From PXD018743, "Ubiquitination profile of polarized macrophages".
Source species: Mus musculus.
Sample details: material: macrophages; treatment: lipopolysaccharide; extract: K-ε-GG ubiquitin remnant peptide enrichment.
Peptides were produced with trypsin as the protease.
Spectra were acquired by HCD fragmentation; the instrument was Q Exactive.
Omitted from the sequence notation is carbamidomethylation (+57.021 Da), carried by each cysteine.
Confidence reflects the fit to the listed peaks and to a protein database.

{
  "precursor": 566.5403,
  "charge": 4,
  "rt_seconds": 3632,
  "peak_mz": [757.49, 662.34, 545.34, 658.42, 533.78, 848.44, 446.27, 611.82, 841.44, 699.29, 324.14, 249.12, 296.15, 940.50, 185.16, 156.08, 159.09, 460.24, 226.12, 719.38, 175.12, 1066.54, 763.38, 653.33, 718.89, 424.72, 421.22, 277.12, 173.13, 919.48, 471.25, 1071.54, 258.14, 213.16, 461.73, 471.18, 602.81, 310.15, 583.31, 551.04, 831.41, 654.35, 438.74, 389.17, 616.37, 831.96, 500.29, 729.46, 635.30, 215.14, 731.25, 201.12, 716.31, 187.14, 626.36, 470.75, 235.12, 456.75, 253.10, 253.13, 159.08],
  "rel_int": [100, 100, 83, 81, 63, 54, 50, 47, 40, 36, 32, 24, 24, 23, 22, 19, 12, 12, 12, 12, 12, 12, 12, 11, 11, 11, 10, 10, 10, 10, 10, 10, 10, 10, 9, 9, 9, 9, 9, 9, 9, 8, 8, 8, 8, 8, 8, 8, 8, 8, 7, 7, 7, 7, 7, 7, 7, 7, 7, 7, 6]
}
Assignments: y1 (156.08); y2 (253.13); y3 (310.15); y8 (848.44); y8++ (424.72); y9 (919.48); y9++ (460.24); y10 (1066.54); y10++ (533.78); y11++ (583.31); y12++ (611.82); y13++ (662.34); y14++ (718.89); b2 (324.14); b3 (471.18); b5 (699.29); b7++ (470.75); y2-H2O (235.12); y8-NH3 (831.41); y12-H2O++ (602.81); y13-H2O++ (653.33); b6-CH4SO (763.38); b7-H2O++ (461.73); a2 (296.15); internal-TG (159.08); internal-LT-CO (187.14); internal-LT (215.14); imm. W (159.09)
Peptide: HWM(ox)LDKLTGVFAPRPSTGPH
How sure: 99%
Modified residues: oxidation on M3; Formula: C103H155N29O27S; Calculated mass: 2262.1368 Da; Precursor error: -2.1 ppm; Explained intensity: 46%; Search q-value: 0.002; Measured neutral mass: 2262.132 Da; Peptide ends: one end was not made by the enzyme